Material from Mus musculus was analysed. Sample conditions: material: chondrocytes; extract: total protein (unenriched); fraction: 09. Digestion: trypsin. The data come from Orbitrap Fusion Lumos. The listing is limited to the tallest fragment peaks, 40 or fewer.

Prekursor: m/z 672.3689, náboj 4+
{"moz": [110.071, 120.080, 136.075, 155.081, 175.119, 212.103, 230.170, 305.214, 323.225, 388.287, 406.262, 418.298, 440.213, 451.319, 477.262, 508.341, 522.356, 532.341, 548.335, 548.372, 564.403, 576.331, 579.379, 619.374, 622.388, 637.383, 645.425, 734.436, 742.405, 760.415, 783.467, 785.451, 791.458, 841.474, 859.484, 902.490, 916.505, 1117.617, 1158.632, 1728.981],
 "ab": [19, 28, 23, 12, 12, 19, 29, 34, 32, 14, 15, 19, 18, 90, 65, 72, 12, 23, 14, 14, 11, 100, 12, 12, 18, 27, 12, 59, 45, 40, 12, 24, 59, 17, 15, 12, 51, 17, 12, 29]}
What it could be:
  [TMTpro]-GDVPSVGLEGPNIDLQGPEGK[TMTpro] - 99%
Mods: a TMTpro tag on the N-terminus and a TMTpro tag on K21
Molecular formula: C105[13C]14H194N26[15N]4O39
Calculated mass: 2685.4471 Da
Error: -0.2 ppm
Taxon: Mus musculus
Neutral mass: 2685.446 Da
Order taken from the database: G1-D2, P4-S5, L8-E9, G10-Q16
Peaks accounted for:
155.081 → int(GP)
212.103 → int(PN)
305.214 → intact tag
440.213 → int(PNID)
451.319 → y1+
477.262 → b2+
508.341 → y2+
548.335 → a3+
576.331 → b3+
619.374 → y3-H2O+
637.383 → y3+
734.436 → y4+
742.405 → b5-H2O+
760.415 → b5+
791.458 → y5+
841.474 → b6-H2O+
859.484 → b6+
902.490 → y6-NH3+
916.505 → b7+
1158.632 → b9+